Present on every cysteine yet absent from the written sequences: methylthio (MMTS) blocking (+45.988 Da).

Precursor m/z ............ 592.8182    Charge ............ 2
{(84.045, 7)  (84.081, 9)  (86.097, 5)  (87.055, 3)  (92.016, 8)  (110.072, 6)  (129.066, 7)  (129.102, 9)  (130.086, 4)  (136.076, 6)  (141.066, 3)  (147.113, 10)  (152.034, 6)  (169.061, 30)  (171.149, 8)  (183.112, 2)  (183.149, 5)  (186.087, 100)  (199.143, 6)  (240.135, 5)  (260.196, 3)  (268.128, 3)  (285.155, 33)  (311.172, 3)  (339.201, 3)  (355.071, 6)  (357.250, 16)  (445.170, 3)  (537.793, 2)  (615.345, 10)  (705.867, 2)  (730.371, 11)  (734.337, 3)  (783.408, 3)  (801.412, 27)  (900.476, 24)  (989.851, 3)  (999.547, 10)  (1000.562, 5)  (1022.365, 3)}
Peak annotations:
147.113: y1
260.196: y2
357.250: y3
615.345: y6
730.371: y7
801.412: y8
900.476: y9
999.547: y10
186.087: b2
285.155: b3
129.102: y1-H2O
130.086: y1-NH3
169.061: b2-NH3
268.128: b3-NH3
171.149: internal VV-CO
199.143: internal VV
84.045: Q-NH3 immonium
84.081: K-NH3 immonium
86.097: L/I immonium
87.055: N immonium
Proposed peptides:
- GQVVADSGNPIK 0.99
Mods: none
Theoretical neutral mass: 1183.6197 Da
Cleavages seen: 8 of 11
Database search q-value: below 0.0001
Order not fixed by the main ion series: G1-Q2, S7-N9

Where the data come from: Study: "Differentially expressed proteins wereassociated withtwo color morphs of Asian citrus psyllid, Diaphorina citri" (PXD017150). The origin of the sample is Diaphorina citri. Whole psyllids cryoground, TCA/acetone precipitation, urea/TEAB resuspension, DTT reduction, MMTS alkylation, trypsin digestion, MCX SPE cleanup; LC-MS/MS on a Q Exactive. Digestion: trypsin. Spectra from Q Exactive.